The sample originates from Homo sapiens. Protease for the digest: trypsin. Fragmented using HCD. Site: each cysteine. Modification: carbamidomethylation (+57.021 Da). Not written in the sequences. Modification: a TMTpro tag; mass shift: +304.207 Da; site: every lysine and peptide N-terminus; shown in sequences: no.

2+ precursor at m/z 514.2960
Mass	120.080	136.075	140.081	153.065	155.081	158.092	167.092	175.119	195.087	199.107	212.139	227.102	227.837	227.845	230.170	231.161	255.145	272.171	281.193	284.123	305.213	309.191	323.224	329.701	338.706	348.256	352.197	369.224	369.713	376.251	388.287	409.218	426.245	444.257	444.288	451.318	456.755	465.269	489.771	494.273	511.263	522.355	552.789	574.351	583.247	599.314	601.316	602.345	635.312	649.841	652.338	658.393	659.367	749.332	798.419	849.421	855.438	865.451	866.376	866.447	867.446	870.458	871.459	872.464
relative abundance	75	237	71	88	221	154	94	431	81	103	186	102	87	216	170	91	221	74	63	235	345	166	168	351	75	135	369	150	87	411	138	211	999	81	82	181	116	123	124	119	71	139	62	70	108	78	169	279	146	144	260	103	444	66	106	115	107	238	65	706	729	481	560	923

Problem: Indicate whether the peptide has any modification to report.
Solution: Nope.

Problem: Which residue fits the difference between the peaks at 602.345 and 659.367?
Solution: Measured gap 57.022 versus residue mass 57.021: a match to glycine (G).

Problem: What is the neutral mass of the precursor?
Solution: 1026.577 Da [(m/z − 1.00728) × 2].

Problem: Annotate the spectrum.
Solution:
y1 +R	175.119
y2 +P	272.171
y3 +P	369.224
y4 +G	426.245
y6 +PE	652.338
b1 +A	376.251
b3 +PE	602.345
b4 +G	659.367
y1-NH3	158.092
y2-NH3	255.145
y3-NH3	352.197
y4-NH3	409.218
y6-NH3	635.312
a1	348.256
a3	574.351
PEG internal	284.123
cleaved tag	305.213

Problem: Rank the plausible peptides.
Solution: APEGPPR
Reliability: secure

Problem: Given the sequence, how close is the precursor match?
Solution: Error -0.8 ppm vs. calculated m/z 514.2964.

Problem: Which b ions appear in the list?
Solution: b1, b3 and b4.

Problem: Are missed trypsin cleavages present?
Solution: The peptide contains none.